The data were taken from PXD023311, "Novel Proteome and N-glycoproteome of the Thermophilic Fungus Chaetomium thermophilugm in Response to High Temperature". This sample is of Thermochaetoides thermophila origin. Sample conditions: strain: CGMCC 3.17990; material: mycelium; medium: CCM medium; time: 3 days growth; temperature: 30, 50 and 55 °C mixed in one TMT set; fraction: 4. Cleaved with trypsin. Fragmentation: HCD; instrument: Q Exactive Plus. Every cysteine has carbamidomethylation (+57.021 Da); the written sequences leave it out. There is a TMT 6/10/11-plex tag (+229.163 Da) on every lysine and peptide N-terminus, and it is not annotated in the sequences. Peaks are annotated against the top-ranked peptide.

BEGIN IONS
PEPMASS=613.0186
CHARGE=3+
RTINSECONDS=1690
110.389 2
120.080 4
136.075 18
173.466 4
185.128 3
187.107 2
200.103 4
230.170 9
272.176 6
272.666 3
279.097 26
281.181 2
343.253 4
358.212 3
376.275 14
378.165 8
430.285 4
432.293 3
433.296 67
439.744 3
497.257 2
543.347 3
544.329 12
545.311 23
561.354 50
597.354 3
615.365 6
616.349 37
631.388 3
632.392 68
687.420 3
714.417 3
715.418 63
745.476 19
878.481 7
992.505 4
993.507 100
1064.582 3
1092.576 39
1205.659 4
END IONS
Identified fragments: 376.275 [y1], 433.296 [y2], 561.354 [y3], 281.181 [y3^2], 632.392 [y4], 745.476 [y5], 343.253 [b1], 430.285 [b2], 545.311 [b3], 616.349 [b4], 715.418 [b5], 878.481 [b6], 993.507 [b7], 1092.576 [b8], 1205.659 [b9], 543.347 [y3-18], 544.329 [y3-17], 272.666 [y3-17^2], 615.365 [y4-17], 687.420 [a5], 1064.582 [a8], 185.128 [int(IA)], 200.103 [int(AQ)], 279.097 [int(YD)], 378.165 [int(VYD)], 136.075 [immonium Y], 230.170 [tag ion]
Best candidate: ISN[Deamidated]AVYDVIAQGK (almost certain, 99%)
Molecular formula: C77[13C]8H139N17[15N]2O25
Theoretical neutral mass: 1836.0399 Da
Mass error: -3.2 ppm
Share of listed intensity explained: 93%
Backbone bonds with an ion: 12 of 12
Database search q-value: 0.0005
Species: Chaetomium thermophilum
Order not shown by the fragments: none